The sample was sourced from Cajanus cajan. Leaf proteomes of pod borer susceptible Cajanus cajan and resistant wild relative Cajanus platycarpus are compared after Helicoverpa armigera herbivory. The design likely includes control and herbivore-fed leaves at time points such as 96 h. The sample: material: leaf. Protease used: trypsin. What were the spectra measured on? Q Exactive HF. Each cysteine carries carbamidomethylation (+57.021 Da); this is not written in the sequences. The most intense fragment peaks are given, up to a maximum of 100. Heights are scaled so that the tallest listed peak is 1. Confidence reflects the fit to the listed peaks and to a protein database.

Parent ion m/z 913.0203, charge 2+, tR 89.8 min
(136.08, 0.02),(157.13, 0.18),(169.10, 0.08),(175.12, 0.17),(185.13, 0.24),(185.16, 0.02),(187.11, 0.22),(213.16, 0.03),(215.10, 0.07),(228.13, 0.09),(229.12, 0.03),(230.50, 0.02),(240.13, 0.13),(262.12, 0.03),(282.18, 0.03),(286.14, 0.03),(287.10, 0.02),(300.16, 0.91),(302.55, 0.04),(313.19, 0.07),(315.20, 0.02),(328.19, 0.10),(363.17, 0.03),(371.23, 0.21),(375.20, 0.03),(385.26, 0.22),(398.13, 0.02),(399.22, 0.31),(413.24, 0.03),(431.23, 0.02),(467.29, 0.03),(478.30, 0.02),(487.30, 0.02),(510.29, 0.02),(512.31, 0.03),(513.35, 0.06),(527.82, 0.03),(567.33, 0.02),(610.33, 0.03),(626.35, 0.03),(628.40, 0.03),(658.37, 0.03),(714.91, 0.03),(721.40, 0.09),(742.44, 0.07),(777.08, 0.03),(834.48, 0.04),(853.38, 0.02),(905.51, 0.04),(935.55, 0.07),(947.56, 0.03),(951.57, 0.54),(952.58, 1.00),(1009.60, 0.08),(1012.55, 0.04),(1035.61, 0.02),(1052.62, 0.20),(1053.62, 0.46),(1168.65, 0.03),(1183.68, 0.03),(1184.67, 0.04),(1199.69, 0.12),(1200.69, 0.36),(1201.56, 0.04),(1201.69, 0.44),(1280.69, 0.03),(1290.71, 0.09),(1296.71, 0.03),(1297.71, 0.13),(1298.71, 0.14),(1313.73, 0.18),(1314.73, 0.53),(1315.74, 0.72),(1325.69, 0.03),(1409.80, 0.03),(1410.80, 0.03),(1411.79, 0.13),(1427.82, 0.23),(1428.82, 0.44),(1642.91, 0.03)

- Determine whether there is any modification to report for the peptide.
  No reportable modification.

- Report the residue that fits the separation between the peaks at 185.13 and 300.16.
  The step is 115.03; aspartate (D) has residue mass 115.03 and matches it.

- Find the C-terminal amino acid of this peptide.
  Arginine [R].

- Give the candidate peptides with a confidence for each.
  - ALDVLNFTPLNNKPIR | 0.99

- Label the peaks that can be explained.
  157.13: a2+; 175.12: y1+; 185.13: b2+; 300.16: b3+; 328.19: internal LDV; 363.17: internal NFT; 371.23: a4+; 375.20: internal LNF; 385.26: y3+; 399.22: b4+; 512.31: b5+; 513.35: y4+; 567.33: internal PLNNK; 626.35: b6+; 951.57: y8+; 1052.62: y9+; 1199.69: y10+; 1296.71: y11-NH3+; 1313.73: y11+; 1409.80: y12-NH3+; 1410.80: y12-NH3+ M+1

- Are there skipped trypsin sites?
  None were missed.

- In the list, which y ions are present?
  y1, y3, y4, y8, y9, y10 and y11.

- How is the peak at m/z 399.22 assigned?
  The ion observed at m/z 399.22 is b4+. It represents the first 4 residues (ALDV), charge 1+.

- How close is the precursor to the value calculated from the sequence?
  The m/z should be 913.0202 in theory, so the error is +0.2 ppm.